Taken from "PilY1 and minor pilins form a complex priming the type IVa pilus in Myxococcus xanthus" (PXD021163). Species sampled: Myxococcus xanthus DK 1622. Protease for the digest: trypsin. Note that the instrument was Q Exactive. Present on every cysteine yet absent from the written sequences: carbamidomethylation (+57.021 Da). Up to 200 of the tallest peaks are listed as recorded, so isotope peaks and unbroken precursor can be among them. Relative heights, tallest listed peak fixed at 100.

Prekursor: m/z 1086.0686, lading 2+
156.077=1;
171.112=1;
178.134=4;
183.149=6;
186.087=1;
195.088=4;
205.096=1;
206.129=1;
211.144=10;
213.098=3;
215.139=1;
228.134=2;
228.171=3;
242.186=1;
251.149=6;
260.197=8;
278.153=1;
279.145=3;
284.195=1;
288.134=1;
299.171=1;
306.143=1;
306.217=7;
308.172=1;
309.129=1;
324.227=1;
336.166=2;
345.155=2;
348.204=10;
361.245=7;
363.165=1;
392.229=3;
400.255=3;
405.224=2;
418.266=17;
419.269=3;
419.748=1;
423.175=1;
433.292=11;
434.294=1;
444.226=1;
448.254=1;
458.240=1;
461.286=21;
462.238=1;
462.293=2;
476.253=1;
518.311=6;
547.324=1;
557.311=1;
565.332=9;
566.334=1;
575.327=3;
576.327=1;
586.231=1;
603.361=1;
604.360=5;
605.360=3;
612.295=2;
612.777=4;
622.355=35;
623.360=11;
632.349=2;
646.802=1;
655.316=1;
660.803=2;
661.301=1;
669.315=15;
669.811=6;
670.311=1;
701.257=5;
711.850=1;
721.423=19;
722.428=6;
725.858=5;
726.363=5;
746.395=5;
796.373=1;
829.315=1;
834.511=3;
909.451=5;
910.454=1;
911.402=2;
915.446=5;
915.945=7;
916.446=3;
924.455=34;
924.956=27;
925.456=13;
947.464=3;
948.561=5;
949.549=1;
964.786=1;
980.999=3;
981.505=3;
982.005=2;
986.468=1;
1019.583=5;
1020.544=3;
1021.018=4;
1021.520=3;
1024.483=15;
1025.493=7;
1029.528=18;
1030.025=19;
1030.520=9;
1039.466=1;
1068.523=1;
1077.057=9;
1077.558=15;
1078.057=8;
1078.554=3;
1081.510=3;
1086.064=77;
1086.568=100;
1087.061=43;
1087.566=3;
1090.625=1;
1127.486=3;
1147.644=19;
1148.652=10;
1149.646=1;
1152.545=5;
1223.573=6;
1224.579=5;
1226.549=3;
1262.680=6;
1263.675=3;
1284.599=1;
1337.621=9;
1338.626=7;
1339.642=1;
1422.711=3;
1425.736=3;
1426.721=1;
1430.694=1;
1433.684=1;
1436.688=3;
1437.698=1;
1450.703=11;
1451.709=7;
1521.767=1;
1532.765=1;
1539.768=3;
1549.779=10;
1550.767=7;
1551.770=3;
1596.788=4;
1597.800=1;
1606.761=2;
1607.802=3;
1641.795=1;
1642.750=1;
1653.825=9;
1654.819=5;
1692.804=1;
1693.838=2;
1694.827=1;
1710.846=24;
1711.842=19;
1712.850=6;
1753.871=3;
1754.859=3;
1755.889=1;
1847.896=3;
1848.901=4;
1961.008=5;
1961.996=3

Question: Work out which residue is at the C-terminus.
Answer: Lysine [K].

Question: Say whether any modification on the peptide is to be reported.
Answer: No modifications to list.

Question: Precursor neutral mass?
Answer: Computed: 2170.123 Da. Method: (m/z − 1.00728) × 2.

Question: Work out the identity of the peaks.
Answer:
y2 +LK 260.197
y3 +T 361.245
y4 +G 418.266
y5 +F 565.332
y6 +G 622.355
y7 +V 721.423
y8 +I 834.511
y9 +N 948.561
y10 +A 1019.583
y11 +A 1090.625
y12 +G 1147.644
y13 +D 1262.680
y14 +Y 1425.736
y15 +N 1539.768
y16 +G 1596.788
y17 +G 1653.825
y18 +G 1710.846
y19 +H 1847.896
y19²⁺ 924.455
y20 +I 1961.008
y20²⁺ 980.999
y21²⁺ +P 1029.528
b2 +IP 211.144
b3 +I 324.227
b4 +H 461.286
b5 +G 518.311
b6 +G 575.327
b7 +G 632.349
b8 +N 746.395
b9 +Y 909.451
b10 +D 1024.483
b11 +G 1081.510
b12 +A 1152.545
b13 +A 1223.573
b13²⁺ 612.295
b14 +N 1337.621
b14²⁺ 669.315
b15 +I 1450.703
b15²⁺ 725.858
b16 +V 1549.779
b18 +GF 1753.871
y2-H2O 242.186
y4-H2O 400.255
y5-H2O 547.324
y15-H2O 1521.767
y18-NH3 1693.838
y19-H2O²⁺ 915.446
y19-NH3²⁺ 915.945
y21-NH3²⁺ 1021.018
b3-H2O 306.217
b6-H2O 557.311
b14-NH3²⁺ 660.803
b15-NH3 1433.684
b16-NH3 1532.765
b20-H2O²⁺ 947.464
a2 183.149
a4 433.292
a7 604.360
a15 1422.711
prec-H2O²⁺ 1077.057
prec-NH3²⁺ 1077.558
prec²⁺ 1086.064
int(AN) 186.087
int(HG) 195.088
int(GF) 205.096
int(TL) 215.139
int(NI) 228.134
int(IH) 251.149
int(FGT-H2O) 288.134
int(ANI) 299.171
int(FGT) 306.143
int(IHG) 308.172
int(HGGG) 309.129
int(PIH) 348.204
int(GFGT) 363.165
int(PIHG) 405.224
y4 13C 419.269
a4 13C 434.294
b4 13C 462.293
y5 13C 566.334
b6 13C 576.327
a7 13C 605.360
y6 13C 623.360
b14-NH3²⁺ 13C 661.301
b14²⁺ 13C 669.811
b14²⁺ 13C2 670.311
y7 13C 722.428
b15²⁺ 13C 726.363
b9 13C 910.454
y19-NH3²⁺ 13C 916.446
y19²⁺ 13C 924.956
y19²⁺ 13C2 925.456
y20²⁺ 13C 981.505
y20²⁺ 13C2 982.005
y21-NH3²⁺ 13C 1021.520
b10 13C 1025.493
y21²⁺ 13C 1030.025
y21²⁺ 13C2 1030.520
prec-NH3²⁺ 13C 1078.057
prec-NH3²⁺ 13C2 1078.554
prec²⁺ 13C 1086.568
prec²⁺ 13C2 1087.061
prec²⁺ 13C3 1087.566
y12 13C 1148.652
y12 13C2 1149.646
b13 13C 1224.579
y13 13C 1263.675
b14 13C 1338.626
b15 13C 1451.709
y16 13C 1597.800
y17 13C 1654.819
y18-NH3 13C 1694.827
y18 13C 1711.842
y18 13C2 1712.850
y19 13C 1848.901
y20 13C 1961.996

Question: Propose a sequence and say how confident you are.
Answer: IPIHGGGNYDGAANIVGFGTLK
Match confidence: 99%